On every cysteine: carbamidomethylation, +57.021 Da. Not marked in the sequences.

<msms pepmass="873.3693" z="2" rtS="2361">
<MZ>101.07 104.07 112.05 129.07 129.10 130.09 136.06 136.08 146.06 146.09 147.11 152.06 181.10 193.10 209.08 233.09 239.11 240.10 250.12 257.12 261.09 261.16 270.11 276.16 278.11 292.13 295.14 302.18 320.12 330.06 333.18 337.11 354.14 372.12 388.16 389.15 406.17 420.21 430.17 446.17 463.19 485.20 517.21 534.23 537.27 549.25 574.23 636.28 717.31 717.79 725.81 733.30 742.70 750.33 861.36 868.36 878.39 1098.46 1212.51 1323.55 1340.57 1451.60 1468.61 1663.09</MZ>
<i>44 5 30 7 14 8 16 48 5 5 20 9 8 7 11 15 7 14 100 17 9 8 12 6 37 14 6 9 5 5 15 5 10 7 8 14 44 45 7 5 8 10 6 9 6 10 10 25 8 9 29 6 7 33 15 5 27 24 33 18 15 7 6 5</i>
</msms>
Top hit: not identified

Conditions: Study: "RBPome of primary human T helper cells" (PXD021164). Derived from Homo sapiens. The study maps RNA-binding proteins (the RBPome) of primary T helper cells by UV crosslinking followed by oligo-dT RNA interactome capture and orthogonal organic phase separation. This human RNA interactome capture subset compares UV-crosslinked with non-crosslinked CD4+ T cell blasts cultured under TH0 conditions from separate donors, plus one induced regulatory T cell sample. Experimental condition: material: CD4+ T helper cells (TH0 culture); treatment: UV crosslinking; extract: oligo-dT RNA interactome capture eluate, RNase treated. Protein digestion was performed with trypsin. Data were collected with HCD fragmentation on Q Exactive HF.